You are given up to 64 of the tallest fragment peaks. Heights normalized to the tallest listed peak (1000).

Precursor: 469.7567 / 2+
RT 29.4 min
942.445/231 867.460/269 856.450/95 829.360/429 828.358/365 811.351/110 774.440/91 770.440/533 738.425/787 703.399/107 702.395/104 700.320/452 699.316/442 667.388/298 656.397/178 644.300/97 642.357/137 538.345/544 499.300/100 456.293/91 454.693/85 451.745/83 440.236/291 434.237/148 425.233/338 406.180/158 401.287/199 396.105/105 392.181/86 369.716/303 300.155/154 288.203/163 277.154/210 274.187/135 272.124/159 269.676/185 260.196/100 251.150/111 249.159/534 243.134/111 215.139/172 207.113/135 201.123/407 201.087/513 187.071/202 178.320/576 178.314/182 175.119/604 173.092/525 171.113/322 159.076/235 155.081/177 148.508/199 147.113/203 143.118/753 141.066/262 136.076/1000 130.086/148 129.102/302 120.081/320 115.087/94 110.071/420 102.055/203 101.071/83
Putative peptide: AEAEHLLR
Est. probability: 50%
Other contenders: AEAEHLIR 50%
Observed mass: 937.499 Da
Peak labels (first sequence): 102.055 (E immonium), 110.071 (H immonium), 173.092 (a2), 175.119 (y1), 201.087 (b2), 269.676 (y4++), 272.124 (b3), 288.203 (y2), 369.716 (y6++), 401.287 (y3), 425.233 (y7-H2O++), 434.237 (y7++), 538.345 (y4), 667.388 (y5), 738.425 (y6), 867.460 (y7)

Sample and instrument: Conditions of this sample: organism: Homo sapiens; method: Orbitrap Fusion Lumos, trypsin digest, EThcD. Peptides were generated by digestion with trypsin. Fragmentation | HCD.